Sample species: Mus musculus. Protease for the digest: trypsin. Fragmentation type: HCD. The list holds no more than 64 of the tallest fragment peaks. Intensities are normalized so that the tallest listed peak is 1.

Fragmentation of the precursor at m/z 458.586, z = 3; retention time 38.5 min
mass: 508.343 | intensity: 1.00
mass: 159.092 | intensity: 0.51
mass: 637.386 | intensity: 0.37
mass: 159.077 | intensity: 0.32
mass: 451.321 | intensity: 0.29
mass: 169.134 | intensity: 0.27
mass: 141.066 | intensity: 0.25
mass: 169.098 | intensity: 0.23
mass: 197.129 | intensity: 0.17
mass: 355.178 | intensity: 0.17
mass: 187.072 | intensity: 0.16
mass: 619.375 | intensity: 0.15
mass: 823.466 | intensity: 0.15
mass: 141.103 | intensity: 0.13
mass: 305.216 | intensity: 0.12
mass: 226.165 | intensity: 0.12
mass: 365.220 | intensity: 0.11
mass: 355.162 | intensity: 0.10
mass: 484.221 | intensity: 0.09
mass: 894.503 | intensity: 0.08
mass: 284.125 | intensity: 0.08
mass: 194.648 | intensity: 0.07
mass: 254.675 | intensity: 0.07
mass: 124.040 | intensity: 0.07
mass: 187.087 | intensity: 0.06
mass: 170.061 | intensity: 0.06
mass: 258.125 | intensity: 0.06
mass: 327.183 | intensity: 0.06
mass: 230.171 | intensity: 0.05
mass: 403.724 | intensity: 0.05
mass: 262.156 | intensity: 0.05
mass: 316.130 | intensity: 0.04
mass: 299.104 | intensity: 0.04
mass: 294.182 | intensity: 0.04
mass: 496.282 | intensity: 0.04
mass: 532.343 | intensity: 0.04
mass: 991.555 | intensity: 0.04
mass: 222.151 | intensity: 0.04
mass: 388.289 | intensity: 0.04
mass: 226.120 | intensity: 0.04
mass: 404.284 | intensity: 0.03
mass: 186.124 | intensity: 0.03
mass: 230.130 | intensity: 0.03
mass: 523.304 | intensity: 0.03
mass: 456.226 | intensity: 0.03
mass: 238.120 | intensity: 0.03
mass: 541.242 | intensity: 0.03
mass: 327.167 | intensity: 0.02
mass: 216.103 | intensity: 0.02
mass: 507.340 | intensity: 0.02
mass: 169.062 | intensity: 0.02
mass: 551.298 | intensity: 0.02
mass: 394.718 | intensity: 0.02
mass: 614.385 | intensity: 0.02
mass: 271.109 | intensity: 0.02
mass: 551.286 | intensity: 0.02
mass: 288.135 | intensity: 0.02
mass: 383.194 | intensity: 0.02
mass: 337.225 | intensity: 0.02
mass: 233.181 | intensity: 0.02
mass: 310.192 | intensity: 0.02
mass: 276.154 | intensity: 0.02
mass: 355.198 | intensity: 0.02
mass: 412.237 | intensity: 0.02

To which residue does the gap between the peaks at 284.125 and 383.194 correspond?
Observed 99.069, residue mass 99.068, matched to valine (V).

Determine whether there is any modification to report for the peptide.
Yes, this peptide has a TMTpro tag on K10.

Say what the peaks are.
451.321 is y1 | 226.165 is y1^2+ | 508.343 is y2 | 254.675 is y2^2+ | 637.386 is y3 | 823.466 is y4 | 412.237 is y4^2+ | 894.503 is y5 | 991.555 is y6 | 496.282 is y6^2+ | 187.072 is b2 | 284.125 is b3 | 383.194 is b4 | 551.286 is b6 | 619.375 is y3-H2O | 310.192 is y3-H2O^2+ | 403.724 is y4-NH3^2+ | 169.062 is b2-H2O | 159.077 is a2 | 355.198 is a4 | 141.103 is int PA-CO | 169.098 is int PA | 169.134 is int PV-CO | 197.129 is int PV | 230.130 is int AW-CO | 258.125 is int AW | 288.135 is int WE-CO | 294.182 is int PVP | 316.130 is int WE | 355.178 is int PAW | 365.220 is int PVPA | 484.221 is int PAWE | 541.242 is int PAWEG | 551.298 is int PVPAW | 159.092 is Imm-W | 305.216 is whole tag

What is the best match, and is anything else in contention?
GEPVPAWEGK[TMTpro]
Chance of being right: 0.99

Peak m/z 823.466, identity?
The signal at m/z 823.466 is annotated y4: the last 4 residues (WEGK), charge 1+.

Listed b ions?
b2, b3, b4 and b6.